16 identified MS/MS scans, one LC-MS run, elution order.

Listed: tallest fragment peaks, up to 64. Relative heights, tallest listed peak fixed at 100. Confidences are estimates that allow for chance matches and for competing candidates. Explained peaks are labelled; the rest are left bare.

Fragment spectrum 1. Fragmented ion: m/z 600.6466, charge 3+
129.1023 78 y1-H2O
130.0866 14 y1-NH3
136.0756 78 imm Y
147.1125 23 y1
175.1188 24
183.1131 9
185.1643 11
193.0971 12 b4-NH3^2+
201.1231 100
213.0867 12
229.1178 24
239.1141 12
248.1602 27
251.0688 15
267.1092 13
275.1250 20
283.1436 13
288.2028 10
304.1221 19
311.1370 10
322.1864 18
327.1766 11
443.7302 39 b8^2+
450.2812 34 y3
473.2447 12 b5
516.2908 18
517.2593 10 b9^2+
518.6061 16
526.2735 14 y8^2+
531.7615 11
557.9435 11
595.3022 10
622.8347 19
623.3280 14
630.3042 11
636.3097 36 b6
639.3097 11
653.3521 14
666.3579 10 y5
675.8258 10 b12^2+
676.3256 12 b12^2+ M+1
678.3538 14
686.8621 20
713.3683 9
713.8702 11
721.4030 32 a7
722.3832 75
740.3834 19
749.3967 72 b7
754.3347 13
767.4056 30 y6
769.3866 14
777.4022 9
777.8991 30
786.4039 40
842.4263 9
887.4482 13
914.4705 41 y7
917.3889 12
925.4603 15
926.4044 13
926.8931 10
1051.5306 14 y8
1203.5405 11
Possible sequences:
1) RASSAYIHFTTDFRK (99%)
PTMs: none
Monoisotopic mass: 1798.9115 Da
Bond coverage: 8 of 14
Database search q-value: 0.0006
Observed mass: 1798.918 Da

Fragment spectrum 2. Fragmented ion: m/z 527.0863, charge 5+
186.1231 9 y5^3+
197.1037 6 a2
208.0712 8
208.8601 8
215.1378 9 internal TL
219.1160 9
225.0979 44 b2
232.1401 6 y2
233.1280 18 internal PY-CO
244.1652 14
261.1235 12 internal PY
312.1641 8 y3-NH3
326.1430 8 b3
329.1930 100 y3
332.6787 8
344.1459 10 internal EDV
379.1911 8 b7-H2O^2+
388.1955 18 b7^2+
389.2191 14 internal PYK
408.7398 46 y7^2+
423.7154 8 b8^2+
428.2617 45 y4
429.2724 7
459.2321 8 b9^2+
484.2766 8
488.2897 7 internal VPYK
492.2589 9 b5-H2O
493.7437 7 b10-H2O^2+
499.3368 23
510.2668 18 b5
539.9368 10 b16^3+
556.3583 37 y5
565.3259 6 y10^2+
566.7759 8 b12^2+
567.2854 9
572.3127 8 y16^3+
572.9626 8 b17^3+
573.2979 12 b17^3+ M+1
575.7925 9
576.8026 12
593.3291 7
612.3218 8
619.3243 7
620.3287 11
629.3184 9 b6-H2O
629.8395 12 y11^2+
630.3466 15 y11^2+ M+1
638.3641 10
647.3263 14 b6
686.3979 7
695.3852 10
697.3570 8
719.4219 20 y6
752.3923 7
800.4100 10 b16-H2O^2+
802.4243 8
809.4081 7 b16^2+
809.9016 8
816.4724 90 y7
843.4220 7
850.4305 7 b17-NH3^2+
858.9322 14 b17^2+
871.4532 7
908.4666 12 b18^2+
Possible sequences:
1) SHTLAHQAASAGKLEDVVPYKVPGR (99%)
PTMs: none
Monoisotopic mass: 2630.3929 Da
Bond coverage: 18 of 24
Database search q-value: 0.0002
Observed mass: 2630.395 Da

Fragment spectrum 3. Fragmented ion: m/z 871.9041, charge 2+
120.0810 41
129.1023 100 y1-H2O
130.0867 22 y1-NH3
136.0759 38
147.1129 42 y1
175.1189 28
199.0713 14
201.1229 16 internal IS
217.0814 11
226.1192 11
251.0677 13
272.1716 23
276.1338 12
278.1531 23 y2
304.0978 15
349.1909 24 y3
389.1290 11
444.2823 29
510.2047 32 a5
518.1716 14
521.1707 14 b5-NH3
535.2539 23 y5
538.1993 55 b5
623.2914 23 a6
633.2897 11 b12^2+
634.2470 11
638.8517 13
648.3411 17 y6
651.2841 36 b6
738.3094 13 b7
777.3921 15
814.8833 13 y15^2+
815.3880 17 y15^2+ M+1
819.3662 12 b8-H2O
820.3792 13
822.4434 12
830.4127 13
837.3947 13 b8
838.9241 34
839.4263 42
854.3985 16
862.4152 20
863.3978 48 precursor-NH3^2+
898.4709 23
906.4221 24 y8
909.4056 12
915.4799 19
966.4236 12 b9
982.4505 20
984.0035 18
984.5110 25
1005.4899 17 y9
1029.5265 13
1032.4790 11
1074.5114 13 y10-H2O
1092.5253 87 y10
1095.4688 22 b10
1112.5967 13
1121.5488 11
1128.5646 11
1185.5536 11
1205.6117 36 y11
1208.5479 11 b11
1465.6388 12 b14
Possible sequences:
1) NNDGHISVEELGEAMK (99%)
PTMs: none
Monoisotopic mass: 1741.7941 Da
Bond coverage: 12 of 15
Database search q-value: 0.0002
Observed mass: 1741.794 Da

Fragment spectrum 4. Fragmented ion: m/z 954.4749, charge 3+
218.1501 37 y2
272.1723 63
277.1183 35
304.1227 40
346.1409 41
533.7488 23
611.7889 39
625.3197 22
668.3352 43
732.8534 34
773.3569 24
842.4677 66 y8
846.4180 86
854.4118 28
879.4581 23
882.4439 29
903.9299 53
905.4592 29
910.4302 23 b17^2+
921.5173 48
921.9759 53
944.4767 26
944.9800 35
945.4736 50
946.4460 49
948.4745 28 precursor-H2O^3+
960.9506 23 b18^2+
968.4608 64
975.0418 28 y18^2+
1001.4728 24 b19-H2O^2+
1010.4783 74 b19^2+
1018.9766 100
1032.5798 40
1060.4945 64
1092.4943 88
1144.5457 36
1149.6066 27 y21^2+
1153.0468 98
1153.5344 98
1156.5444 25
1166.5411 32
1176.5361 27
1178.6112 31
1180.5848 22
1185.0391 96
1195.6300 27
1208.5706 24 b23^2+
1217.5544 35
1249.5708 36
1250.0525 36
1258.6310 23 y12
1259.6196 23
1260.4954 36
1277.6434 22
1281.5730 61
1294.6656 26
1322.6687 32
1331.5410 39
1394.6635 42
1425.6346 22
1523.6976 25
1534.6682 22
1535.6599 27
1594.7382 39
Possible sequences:
1) SMSNSGPHDLRPQPVTDTVPAVELDAK (90%)
PTMs: none
Monoisotopic mass: 2860.4025 Da
Bond coverage: 8 of 26
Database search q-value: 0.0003
Observed mass: 2860.403 Da

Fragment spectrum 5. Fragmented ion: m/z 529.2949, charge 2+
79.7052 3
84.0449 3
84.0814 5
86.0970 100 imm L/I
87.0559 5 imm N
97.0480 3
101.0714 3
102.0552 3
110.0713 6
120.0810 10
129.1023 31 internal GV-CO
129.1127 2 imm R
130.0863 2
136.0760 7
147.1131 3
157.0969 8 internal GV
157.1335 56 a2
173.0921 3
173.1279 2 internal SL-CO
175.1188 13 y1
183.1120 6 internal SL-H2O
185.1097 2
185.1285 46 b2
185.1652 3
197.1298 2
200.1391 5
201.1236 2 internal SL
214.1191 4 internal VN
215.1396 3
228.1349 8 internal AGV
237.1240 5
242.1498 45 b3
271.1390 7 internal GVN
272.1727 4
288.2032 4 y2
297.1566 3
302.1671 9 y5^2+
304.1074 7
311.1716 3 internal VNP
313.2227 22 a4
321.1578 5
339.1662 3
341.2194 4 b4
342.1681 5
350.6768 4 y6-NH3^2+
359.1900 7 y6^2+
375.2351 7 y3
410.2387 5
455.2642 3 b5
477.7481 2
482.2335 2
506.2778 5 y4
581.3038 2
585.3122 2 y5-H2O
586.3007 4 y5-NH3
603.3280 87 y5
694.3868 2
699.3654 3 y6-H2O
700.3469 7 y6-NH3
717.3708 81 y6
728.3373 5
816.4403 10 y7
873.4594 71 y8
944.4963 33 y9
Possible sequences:
1) LAGVNPMSLR (99%)
PTMs: none
Monoisotopic mass: 1056.5750 Da
Bond coverage: 9 of 9
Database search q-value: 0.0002
Observed mass: 1056.575 Da

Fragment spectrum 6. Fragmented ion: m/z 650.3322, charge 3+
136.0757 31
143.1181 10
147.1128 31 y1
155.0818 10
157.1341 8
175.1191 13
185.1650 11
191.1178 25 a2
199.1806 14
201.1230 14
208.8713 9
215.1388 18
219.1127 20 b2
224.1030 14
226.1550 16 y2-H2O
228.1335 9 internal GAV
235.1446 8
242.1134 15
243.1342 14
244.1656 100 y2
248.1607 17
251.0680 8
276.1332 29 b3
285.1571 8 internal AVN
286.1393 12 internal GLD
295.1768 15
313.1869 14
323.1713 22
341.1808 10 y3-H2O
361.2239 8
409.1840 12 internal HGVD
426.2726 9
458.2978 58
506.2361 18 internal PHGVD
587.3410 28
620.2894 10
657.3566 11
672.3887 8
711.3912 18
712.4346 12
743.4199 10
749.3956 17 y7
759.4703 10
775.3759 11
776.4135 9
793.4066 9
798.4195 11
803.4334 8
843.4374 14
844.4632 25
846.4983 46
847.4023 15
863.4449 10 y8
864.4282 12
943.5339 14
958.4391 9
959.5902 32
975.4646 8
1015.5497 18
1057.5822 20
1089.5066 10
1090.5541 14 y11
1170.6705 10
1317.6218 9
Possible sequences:
1) FAGLDLNQGAVNPHGVDPK (90%)
PTMs: none
Monoisotopic mass: 1947.9803 Da
Bond coverage: 7 of 18
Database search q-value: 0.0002
Observed mass: 1947.975 Da

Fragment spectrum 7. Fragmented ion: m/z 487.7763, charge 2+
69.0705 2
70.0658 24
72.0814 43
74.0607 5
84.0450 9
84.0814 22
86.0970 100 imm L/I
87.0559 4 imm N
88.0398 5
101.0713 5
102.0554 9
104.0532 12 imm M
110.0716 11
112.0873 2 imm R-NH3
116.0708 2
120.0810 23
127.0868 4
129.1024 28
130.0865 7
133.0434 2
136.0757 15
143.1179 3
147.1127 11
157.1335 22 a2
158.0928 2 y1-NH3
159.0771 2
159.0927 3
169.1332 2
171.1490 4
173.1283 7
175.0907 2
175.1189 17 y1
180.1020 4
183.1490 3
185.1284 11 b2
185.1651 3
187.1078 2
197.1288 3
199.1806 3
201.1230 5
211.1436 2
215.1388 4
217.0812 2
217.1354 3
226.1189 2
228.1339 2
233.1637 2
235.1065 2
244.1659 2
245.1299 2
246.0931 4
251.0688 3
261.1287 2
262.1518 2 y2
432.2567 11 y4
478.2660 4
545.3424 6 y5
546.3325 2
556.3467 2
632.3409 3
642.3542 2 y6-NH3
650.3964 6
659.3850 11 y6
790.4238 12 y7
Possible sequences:
1) ALMNLGISR (99%)
PTMs: none
Monoisotopic mass: 973.5379 Da
Bond coverage: 6 of 8
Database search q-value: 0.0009
Observed mass: 973.538 Da

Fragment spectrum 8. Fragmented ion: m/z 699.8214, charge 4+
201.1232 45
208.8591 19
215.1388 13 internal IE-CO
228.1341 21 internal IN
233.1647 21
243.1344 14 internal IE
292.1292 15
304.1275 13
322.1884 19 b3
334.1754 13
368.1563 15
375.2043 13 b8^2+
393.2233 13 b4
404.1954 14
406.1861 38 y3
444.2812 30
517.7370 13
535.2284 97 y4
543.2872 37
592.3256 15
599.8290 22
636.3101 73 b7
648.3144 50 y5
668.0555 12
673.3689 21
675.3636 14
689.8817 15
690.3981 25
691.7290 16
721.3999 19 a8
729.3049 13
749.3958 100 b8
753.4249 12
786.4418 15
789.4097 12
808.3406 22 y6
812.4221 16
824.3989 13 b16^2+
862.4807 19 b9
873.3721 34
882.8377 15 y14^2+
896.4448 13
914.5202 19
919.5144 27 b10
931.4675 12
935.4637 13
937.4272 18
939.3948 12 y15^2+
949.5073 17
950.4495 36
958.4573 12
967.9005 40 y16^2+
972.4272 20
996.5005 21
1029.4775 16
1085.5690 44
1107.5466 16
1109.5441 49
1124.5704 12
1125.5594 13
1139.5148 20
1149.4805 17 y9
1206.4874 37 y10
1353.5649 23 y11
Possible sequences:
1) LAHAGADIIGINC[+57.0215]HFGPDEC[+57.0215]IEAC[+57.0215]R (99%)
PTMs: carbamidomethylation on C13, carbamidomethylation on C20 and carbamidomethylation on C24
Monoisotopic mass: 2795.2578 Da
Bond coverage: 14 of 24
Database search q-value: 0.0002
Observed mass: 2795.256 Da

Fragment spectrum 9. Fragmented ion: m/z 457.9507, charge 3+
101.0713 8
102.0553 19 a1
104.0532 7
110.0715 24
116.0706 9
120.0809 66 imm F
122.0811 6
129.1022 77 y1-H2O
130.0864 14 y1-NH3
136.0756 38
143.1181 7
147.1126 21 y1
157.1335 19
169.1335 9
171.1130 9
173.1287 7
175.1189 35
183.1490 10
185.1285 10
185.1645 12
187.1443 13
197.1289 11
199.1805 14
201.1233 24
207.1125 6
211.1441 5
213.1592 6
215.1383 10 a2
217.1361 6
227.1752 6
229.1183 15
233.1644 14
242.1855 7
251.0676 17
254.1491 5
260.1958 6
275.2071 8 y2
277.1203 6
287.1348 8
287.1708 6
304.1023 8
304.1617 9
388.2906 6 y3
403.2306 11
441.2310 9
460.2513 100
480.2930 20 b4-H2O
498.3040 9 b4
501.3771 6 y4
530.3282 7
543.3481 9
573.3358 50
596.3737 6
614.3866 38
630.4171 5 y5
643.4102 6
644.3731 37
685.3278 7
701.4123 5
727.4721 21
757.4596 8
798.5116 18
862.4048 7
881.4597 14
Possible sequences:
1) ELRVPFELLKK (95%)
PTMs: none
Monoisotopic mass: 1370.8286 Da
Bond coverage: 6 of 10
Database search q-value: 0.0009
Observed mass: 1370.830 Da
Probably mixed in: KLSTIALALGVER (3+, m/z 457.62): 175.1189 y1 | 242.1855 b2 | 304.1617 y2 | 403.2306 y3 | 460.2513 y4 | 543.3481 b5 | 573.3358 y5 | 614.3866 b6 | 644.3731 y6 | 727.4721 b7 | 757.4596 y7 | 798.5116 b8

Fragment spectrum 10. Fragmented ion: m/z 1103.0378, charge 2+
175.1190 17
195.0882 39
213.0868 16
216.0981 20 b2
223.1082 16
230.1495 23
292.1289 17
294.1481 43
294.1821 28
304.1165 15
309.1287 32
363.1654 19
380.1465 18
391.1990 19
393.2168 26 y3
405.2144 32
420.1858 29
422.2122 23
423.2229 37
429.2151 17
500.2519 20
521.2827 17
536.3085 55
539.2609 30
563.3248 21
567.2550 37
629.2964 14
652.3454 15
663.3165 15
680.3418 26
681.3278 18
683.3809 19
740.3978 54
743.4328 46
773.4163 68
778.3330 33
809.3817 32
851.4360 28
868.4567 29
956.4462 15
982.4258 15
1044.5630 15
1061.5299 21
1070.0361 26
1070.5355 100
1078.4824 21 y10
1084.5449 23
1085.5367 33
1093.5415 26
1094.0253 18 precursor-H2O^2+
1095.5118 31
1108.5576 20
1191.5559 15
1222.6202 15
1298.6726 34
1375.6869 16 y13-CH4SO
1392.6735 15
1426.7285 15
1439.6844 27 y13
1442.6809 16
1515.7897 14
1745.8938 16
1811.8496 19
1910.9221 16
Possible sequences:
1) TNPDPAAVTFLEQANEGGM[+15.9949]VK (90%)
PTMs: oxidation on M19
Monoisotopic mass: 2204.0419 Da
Bond coverage: 4 of 20
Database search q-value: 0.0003
Observed mass: 2204.061 Da
Probably mixed in: KFDTNGDGFITSDELGLVM[+15.9949]K (2+, m/z 1102.03): 294.1481 y2 | 391.1990 b3 | 563.3248 y5 | 778.3330 b7 | 982.4258 b9 | 1095.5118 b10 | 1108.5576 y10

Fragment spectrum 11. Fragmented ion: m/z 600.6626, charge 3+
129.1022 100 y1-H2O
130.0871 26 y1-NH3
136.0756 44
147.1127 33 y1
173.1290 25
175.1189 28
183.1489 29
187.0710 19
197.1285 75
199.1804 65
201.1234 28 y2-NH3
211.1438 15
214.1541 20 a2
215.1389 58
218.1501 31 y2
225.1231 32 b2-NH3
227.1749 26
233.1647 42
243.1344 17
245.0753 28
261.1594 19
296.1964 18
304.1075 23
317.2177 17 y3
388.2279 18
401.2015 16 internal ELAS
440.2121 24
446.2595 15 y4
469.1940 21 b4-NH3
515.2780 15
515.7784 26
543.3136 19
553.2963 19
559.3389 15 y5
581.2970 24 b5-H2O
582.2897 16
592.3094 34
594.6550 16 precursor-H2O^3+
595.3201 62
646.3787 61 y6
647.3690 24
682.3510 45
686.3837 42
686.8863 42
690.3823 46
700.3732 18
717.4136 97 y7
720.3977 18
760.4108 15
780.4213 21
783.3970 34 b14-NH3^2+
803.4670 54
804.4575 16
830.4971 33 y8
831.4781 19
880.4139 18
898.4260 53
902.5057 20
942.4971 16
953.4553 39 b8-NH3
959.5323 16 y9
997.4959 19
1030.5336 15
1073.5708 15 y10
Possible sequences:
1) QLDELKNELASLEVAK (99%)
PTMs: none
Monoisotopic mass: 1798.9676 Da
Bond coverage: 10 of 15
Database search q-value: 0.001
Observed mass: 1798.966 Da

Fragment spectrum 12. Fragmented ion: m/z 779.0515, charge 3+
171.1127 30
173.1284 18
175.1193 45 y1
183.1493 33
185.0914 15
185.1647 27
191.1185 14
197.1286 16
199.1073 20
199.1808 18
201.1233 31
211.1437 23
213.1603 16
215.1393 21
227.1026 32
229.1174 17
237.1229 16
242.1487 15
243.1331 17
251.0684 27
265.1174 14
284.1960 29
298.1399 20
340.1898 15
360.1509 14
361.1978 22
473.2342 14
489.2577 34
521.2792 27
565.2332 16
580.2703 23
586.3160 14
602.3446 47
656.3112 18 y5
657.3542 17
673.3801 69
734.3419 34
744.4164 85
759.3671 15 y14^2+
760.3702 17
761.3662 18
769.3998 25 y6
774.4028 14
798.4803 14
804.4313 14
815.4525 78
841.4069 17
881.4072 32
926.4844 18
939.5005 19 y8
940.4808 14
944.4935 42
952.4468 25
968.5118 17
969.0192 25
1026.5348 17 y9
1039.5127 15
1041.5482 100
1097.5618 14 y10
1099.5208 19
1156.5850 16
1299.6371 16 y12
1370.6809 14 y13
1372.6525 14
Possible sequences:
1) DSPIEIYFASDASAVIEHTNR (90%)
PTMs: none
Monoisotopic mass: 2334.1128 Da
Bond coverage: 9 of 20
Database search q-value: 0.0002
Observed mass: 2334.133 Da
Probably mixed in: SSQGLLAFGTTDDPEAAALQWR (3+, m/z 778.72): 360.1509 b4 | 361.1978 y2 | 473.2342 b5 | 489.2577 y3 | 602.3446 y4 | 657.3542 b7 | 673.3801 y5 | 744.4164 y6 | 804.4313 b8 | 815.4525 y7 | 944.4935 y8 | 1041.5482 y9 | 1372.6525 y12

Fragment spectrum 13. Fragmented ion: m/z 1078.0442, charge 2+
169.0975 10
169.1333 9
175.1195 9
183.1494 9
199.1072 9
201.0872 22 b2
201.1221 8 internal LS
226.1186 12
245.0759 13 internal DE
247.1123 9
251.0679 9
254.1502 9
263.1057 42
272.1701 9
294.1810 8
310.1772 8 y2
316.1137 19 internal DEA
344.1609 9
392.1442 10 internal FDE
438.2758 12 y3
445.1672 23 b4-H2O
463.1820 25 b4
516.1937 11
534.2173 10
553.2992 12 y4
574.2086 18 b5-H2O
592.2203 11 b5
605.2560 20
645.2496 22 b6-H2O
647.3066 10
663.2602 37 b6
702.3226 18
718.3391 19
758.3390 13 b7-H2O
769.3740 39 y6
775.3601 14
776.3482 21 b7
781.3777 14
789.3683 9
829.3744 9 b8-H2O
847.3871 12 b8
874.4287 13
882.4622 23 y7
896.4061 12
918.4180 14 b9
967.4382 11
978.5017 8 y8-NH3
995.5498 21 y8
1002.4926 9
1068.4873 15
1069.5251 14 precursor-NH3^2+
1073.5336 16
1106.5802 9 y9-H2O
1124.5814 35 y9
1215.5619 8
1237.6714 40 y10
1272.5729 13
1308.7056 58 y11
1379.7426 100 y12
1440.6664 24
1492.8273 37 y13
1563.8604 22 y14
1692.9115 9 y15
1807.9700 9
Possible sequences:
1) EAFDEAIAALELLSEDKYK (99%)
PTMs: none
Monoisotopic mass: 2154.0732 Da
Bond coverage: 14 of 18
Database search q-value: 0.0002
Observed mass: 2154.074 Da

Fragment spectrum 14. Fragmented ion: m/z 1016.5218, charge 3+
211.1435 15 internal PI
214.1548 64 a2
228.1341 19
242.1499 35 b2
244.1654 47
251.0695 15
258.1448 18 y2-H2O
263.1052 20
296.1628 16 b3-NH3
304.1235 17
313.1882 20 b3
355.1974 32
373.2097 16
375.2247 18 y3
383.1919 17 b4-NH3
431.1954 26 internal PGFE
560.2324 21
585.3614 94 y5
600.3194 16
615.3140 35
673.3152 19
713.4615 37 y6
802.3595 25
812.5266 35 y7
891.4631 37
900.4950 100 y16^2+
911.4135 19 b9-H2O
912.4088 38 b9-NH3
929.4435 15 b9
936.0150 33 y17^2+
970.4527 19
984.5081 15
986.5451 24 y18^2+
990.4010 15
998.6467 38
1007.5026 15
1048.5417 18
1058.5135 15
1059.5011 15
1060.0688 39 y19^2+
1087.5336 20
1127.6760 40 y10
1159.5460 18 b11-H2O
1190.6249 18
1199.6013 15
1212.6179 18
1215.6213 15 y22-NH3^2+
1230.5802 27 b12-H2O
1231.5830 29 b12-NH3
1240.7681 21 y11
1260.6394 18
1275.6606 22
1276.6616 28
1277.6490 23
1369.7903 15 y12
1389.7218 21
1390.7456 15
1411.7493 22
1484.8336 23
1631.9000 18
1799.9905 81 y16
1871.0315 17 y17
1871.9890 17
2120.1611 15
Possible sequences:
1) QIASSNDNVFTAPGFEELESVVKPIVEK (90%)
PTMs: none
Monoisotopic mass: 3046.5499 Da
Bond coverage: 13 of 27
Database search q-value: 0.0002
Observed mass: 3046.544 Da

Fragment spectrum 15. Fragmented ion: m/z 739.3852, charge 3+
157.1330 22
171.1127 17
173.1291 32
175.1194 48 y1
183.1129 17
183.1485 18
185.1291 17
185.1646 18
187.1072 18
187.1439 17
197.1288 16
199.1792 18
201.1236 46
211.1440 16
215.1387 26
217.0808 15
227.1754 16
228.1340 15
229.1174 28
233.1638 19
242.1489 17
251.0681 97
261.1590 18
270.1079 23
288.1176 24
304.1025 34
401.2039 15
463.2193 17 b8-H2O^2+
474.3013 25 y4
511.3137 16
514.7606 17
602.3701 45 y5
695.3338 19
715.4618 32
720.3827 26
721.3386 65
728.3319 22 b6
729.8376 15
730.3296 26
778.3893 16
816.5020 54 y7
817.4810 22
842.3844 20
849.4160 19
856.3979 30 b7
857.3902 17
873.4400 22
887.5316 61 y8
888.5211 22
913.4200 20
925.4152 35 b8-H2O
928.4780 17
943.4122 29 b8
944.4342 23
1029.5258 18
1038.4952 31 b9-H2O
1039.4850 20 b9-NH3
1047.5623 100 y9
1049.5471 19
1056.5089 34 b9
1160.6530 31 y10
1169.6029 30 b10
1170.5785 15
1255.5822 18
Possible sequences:
1) AQYHDLQSLLC[+57.0215]ATLQSVLR (99%)
PTMs: carbamidomethylation on C11
Monoisotopic mass: 2215.1419 Da
Bond coverage: 10 of 18
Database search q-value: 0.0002
Observed mass: 2215.134 Da

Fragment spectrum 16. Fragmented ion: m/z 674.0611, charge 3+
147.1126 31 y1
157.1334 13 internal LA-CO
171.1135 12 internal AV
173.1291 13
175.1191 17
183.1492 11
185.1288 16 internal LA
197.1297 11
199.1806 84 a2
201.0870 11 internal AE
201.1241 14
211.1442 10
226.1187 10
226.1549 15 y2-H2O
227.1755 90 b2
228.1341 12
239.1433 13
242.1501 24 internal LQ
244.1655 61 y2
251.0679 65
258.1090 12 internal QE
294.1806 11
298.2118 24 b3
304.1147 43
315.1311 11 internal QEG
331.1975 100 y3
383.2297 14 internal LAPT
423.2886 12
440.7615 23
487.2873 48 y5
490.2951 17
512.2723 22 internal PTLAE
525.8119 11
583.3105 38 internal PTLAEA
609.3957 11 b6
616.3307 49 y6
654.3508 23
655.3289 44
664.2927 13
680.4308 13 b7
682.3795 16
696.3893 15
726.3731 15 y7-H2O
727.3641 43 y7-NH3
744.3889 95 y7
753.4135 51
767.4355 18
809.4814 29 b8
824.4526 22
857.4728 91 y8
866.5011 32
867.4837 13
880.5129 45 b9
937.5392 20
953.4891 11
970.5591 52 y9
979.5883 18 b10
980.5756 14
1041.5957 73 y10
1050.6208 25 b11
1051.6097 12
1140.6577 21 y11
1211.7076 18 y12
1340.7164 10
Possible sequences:
1) ILAPTLAEAVALLQEGVSPK (99%)
PTMs: none
Monoisotopic mass: 2019.1616 Da
Bond coverage: 15 of 19
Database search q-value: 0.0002
Observed mass: 2019.161 Da

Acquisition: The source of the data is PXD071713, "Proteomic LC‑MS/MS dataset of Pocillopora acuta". The sample was prepared from Pocillopora acuta. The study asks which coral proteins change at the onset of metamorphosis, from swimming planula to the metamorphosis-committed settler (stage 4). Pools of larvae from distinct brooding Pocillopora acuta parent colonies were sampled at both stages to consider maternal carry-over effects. Conditions of this sample: material: whole larvae (pool of 10); time: planula larva. Protein digestion was performed with trypsin. Data were collected with HCD fragmentation on Q Exactive HF.